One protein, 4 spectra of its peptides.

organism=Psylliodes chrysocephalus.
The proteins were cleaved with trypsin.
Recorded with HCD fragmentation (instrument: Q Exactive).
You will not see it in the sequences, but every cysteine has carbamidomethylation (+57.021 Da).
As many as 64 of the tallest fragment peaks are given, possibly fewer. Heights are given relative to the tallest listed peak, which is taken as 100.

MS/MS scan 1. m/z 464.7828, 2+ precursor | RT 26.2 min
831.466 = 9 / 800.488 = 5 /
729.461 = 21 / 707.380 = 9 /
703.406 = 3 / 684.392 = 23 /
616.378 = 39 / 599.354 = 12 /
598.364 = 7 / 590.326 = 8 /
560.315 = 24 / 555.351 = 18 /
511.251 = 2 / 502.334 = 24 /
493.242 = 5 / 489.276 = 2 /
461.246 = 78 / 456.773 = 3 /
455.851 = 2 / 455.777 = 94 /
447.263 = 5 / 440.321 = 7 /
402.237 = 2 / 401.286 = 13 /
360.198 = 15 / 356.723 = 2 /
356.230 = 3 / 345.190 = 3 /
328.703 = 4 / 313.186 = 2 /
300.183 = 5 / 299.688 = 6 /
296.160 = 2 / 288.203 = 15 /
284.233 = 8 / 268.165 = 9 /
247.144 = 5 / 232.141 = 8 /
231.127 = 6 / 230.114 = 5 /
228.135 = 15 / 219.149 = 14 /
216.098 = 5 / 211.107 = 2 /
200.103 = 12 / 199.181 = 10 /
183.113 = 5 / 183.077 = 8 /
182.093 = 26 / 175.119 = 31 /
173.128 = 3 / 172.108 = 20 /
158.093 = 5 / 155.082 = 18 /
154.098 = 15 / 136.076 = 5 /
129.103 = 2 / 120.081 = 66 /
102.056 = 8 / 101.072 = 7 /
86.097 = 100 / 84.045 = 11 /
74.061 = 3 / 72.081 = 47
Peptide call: QAINTIIR
P(correct): 99%
Interpreted peaks: {"74.061": "immonium T", "84.045": "immonium Q-NH3", "86.097": "immonium L/I", "101.072": "a1", "158.093": "y1-NH3", "172.108": "a2", "175.119": "y1", "182.093": "b2-H2O", "183.077": "b2-NH3", "200.103": "b2", "216.098": "internal NT", "228.135": "internal IN", "288.203": "y2", "296.160": "b3-NH3", "299.688": "y5-H2O^2", "300.183": "y5-NH3^2", "313.186": "b3", "356.230": "y6-H2O^2", "356.723": "y6-NH3^2", "401.286": "y3", "455.777": "precursor-H2O^2", "502.334": "y4", "511.251": "b5-NH3", "598.364": "y5-H2O", "599.354": "y5-NH3", "616.378": "y5", "729.461": "y6"}

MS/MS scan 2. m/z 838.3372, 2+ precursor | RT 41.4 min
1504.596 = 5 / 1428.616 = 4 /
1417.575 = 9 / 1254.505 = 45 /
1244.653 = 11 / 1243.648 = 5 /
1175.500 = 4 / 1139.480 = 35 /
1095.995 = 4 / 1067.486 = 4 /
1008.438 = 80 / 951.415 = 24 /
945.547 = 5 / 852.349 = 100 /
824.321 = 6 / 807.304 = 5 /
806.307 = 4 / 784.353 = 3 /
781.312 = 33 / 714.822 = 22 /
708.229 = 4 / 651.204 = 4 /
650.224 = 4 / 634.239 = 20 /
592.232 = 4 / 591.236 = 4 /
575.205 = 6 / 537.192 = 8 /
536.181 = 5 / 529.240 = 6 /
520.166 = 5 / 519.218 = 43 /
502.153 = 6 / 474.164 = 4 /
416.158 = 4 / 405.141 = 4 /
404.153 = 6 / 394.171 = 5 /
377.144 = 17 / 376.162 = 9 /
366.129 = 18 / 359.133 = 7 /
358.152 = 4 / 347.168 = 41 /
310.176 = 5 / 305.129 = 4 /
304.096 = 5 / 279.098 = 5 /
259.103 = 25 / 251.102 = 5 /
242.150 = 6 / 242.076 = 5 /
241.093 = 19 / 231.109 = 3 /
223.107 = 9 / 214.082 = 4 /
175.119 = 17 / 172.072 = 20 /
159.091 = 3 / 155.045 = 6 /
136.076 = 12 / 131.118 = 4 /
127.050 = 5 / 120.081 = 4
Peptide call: GNSYDMGVAFDGDGDR
P(correct): 99%
Interpreted peaks: {"120.081": "immonium F", "136.076": "immonium Y", "155.045": "b2-NH3", "172.072": "b2", "175.119": "y1", "223.107": "internal SY-CO", "231.109": "a3", "241.093": "b3-H2O", "242.076": "b3-NH3", "251.102": "internal SY", "259.103": "b3", "279.098": "internal YD", "304.096": "internal DMG", "347.168": "y3", "366.129": "internal SYD", "404.153": "b4-H2O", "405.141": "b4-NH3", "519.218": "y5", "520.166": "b5-NH3", "537.192": "b5", "634.239": "y6", "650.224": "b6-H2O", "651.204": "b6-NH3", "708.229": "b7-NH3", "781.312": "y7", "806.307": "b8-H2O", "807.304": "b8-NH3", "824.321": "b8", "852.349": "y8", "951.415": "y9", "1008.438": "y10", "1139.480": "y11", "1254.505": "y12", "1417.575": "y13", "1504.596": "y14"}

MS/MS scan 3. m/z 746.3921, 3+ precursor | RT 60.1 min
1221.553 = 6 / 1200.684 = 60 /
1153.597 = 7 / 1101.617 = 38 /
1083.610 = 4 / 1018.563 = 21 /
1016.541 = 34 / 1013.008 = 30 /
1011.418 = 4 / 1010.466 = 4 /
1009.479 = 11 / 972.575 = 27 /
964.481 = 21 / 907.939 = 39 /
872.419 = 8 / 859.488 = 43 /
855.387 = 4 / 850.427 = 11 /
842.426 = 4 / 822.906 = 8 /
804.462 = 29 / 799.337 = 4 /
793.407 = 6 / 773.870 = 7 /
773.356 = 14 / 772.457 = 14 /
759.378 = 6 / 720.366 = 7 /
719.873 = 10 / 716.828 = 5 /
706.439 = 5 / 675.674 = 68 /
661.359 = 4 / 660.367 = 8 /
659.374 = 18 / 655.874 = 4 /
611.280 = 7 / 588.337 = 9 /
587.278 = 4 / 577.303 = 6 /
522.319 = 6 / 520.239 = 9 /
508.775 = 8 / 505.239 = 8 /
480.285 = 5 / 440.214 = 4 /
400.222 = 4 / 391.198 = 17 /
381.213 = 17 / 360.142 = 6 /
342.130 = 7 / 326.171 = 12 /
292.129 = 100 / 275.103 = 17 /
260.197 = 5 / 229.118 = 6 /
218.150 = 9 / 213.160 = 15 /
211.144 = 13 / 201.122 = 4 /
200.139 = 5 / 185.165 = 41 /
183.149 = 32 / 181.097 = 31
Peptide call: IVPLDNFGEVHPDPNLVYAK
P(correct): 99%
Interpreted peaks: {"185.165": "a2", "200.139": "y2-H2O", "201.122": "y2-NH3", "213.160": "b2", "218.150": "y2", "326.171": "internal PLD", "381.213": "y3", "440.214": "internal PLDN", "480.285": "y4", "508.775": "y9^2", "577.303": "y10^2", "675.674": "y18^3", "719.873": "y13^2", "793.407": "y14^2", "804.462": "y7", "822.906": "b15^2", "850.427": "y15^2", "907.939": "y16^2", "964.481": "y17^2", "1013.008": "y18^2", "1016.541": "y9", "1153.597": "y10"}

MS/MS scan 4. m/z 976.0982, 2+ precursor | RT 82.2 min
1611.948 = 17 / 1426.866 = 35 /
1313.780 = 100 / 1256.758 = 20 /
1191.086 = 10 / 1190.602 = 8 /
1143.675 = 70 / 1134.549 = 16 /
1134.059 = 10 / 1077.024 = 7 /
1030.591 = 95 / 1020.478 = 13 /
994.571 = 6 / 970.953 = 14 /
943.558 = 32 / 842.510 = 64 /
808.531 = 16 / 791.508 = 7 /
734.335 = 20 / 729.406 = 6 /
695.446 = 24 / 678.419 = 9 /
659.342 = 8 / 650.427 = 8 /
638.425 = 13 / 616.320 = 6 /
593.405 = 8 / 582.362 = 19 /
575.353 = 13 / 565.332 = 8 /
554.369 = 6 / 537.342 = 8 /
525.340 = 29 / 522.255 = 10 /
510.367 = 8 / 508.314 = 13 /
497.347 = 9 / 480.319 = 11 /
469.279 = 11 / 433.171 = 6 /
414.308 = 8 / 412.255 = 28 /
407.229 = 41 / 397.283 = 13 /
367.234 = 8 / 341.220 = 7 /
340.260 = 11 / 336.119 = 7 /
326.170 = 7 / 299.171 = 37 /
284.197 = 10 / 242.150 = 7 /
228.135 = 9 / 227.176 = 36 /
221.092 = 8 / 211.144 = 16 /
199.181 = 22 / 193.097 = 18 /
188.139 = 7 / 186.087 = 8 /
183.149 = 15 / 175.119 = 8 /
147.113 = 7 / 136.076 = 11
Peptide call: LIIGQLGLLSTPAVSSLIR
P(correct): 99%
Interpreted peaks: {"175.119": "y1", "186.087": "internal GQ", "199.181": "a2", "227.176": "b2", "242.150": "internal QL", "284.197": "internal IIG", "299.171": "internal IGQ", "340.260": "b3", "397.283": "b4", "412.255": "internal IIGQ", "497.347": "a5", "508.314": "b5-NH3", "525.340": "b5", "575.353": "y5", "638.425": "b6", "678.419": "b7-NH3", "695.446": "b7", "791.508": "b8-NH3", "808.531": "b8", "842.510": "y8", "943.558": "y9", "1030.591": "y10", "1143.675": "y11", "1256.758": "y12", "1313.780": "y13", "1426.866": "y14", "1611.948": "y16"}

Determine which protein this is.
phosphoglucomutase (alpha-D-glucose-1,6-bisphosphate-dependent) (PSYICH_LOCUS15297, A0A9P0GIZ6).

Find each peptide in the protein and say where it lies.
QAINTIIR (68-75), LIIGQLGLLSTPAVSSLIR (85-103), IVPLDNFGEVHPDPNLVYAK (254-273), GNSYDMGVAFDGDGDR (281-296).

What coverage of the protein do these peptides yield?
Together they cover 63 out of 563 residues (11%).